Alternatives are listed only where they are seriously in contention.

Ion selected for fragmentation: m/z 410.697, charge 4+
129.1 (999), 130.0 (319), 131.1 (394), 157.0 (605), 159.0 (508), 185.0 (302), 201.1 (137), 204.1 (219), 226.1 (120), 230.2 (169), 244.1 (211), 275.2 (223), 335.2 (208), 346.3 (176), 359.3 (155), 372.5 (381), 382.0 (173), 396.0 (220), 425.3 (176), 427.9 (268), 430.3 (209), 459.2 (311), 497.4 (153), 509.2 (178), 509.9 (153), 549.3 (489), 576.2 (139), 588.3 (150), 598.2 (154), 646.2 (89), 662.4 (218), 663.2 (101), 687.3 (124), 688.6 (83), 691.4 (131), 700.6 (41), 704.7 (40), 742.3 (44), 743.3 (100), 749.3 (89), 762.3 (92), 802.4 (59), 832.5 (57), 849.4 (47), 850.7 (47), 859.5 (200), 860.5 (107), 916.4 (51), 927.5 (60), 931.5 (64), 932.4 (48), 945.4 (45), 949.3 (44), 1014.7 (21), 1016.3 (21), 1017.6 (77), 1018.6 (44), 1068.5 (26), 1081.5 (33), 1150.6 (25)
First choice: MTKEDGESADKLMGK [0.99]
Monoisotopic mass: 1638.7593 Da; Explained intensity: 29%; Bonds covered: 8 of 14; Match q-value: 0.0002; Organism: Mus musculus; Observed mass: 1638.759 Da; Order not shown by the fragments: M1-T2, K3-E4, D5-G6, D10-L12, G14-K15
Peak identities: 129.1 -> y1-H2O; 204.1 -> y2; 335.2 -> y3; 346.3 -> y6++ or y10+++; 382.0 -> y7++; 425.3 -> y8++; 576.2 -> y5 or y11++; 662.4 -> b6; 663.2 -> b6 M+1; 691.4 -> y6; 704.7 -> y13++; 762.3 -> y7; 832.5 -> y8-NH3; 849.4 -> y8; 931.5 -> b9-H2O; 949.3 -> b9; 1017.6 -> y10-H2O; 1150.6 -> y11

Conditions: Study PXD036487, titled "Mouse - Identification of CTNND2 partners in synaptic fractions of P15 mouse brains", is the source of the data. Origin (species): Mus musculus. The sample: strain: Swiss; material: brain synaptic membrane fraction; time: postnatal day 15. Enzyme: trypsin. Acquisition: HCD on Orbitrap Fusion. Expect fragment mass errors of up to 0.5 m/z.